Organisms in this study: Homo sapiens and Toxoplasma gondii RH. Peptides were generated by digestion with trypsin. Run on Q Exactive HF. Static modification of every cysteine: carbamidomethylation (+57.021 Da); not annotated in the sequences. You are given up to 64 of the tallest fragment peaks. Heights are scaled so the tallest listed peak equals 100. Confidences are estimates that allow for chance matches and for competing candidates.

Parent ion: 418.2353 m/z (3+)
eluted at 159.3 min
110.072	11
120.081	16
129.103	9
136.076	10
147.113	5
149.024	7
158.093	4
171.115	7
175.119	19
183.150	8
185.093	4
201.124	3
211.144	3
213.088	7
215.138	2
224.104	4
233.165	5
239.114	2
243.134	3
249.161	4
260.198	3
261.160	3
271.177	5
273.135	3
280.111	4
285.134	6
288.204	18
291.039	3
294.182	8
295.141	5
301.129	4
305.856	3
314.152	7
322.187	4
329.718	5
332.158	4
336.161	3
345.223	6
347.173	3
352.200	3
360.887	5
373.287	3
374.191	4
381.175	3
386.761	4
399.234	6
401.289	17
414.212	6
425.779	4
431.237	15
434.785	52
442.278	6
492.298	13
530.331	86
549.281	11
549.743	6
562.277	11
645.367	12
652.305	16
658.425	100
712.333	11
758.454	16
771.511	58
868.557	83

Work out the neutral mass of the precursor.
The calculation (m/z − 1.00728) × 3 returns 1251.684 Da.

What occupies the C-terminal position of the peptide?
The residue is arginine (R).

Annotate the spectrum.
ion	m/z
y1	175.119
y2	288.204
y3	401.289
y4	530.331
y5	658.425
y5²⁺	329.718
y6	771.511
y7	868.557
y7²⁺	434.785
y8²⁺	492.298
y9³⁺	360.887
y1-NH3	158.093
y2-NH3	271.177
y7-H2O²⁺	425.779
int PL-CO	183.150
int PD-CO	185.093
int PL	211.144
int PD	213.088
int EL-CO	215.138
int EL	243.134

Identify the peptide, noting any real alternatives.
- DGPDPLKELLR	very strong